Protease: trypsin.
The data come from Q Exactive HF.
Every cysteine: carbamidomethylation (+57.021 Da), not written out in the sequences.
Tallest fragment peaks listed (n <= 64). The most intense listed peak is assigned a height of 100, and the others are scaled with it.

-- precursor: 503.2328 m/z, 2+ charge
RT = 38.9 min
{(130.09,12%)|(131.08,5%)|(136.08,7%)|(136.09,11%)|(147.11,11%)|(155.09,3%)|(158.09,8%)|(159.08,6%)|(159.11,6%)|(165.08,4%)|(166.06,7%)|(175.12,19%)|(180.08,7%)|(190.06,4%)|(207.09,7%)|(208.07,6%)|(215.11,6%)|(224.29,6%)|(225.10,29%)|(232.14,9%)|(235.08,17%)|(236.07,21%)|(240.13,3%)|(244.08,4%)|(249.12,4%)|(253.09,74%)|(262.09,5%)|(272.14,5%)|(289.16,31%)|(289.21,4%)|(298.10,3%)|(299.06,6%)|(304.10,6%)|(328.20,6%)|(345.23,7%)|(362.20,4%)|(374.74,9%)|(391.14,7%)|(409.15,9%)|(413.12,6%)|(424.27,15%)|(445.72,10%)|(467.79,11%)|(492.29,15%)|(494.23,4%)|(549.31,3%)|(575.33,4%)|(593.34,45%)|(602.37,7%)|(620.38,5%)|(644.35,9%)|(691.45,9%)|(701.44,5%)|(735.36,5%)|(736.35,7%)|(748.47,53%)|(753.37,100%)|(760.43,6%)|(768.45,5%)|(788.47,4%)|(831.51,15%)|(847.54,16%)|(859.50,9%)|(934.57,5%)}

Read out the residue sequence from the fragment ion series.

Precursor neutral mass is 1004.451 Da (m/z 503.2328, charge state 2+).

The y ions, taken from the C-terminus, build up from water plus a proton (19.018):
y1 175.12: +156.10 = R
y2 232.14: +57.02 = G
y3 345.23: +113.09 = L/I
y4 492.29: +147.06 = F
y5 593.34: +101.05 = T
y6 753.37: +160.03 = C(+57.02)
The gap from the last y ion to the whole peptide (MH+) is 252.09, which corresponds to a gap that fits D + H (order open)

b ladder (N-terminus first), start = proton (1.007):
b2 253.09: +252.08 = a gap that fits D + H (order open)
b3 413.12: +160.03 = C(+57.02)

The steps fix {252.08}CTFLGR, where a mass stands for residues that they leave open. L stands for leucine or isoleucine, which have the same mass.

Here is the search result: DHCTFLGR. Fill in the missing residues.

Gap 252.08 -> DH (252.086)
The whole peptide comes to 1004.450 Da, against 1004.451 measured.

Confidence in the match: confident, 99%
Assigned peaks: 158.09 -> y1-NH3+, 175.12 -> y1+, 215.11 -> y2-NH3+, 225.10 -> a2+, 232.14 -> y2+, 235.08 -> b2-H2O+, 244.08 -> internal CT-H2O, 249.12 -> internal TF, 253.09 -> b2+, 262.09 -> internal CT, 298.10 -> internal HC, 328.20 -> y3-NH3+, 345.23 -> y3+, 391.14 -> internal CTF-H2O, 409.15 -> internal CTF, 413.12 -> b3+, 445.72 -> y7++, 492.29 -> y4+, 494.23 -> precursor-H2O++, 575.33 -> y5-H2O+, 593.34 -> y5+, 735.36 -> y6-H2O+, 736.35 -> y6-NH3+, 753.37 -> y6+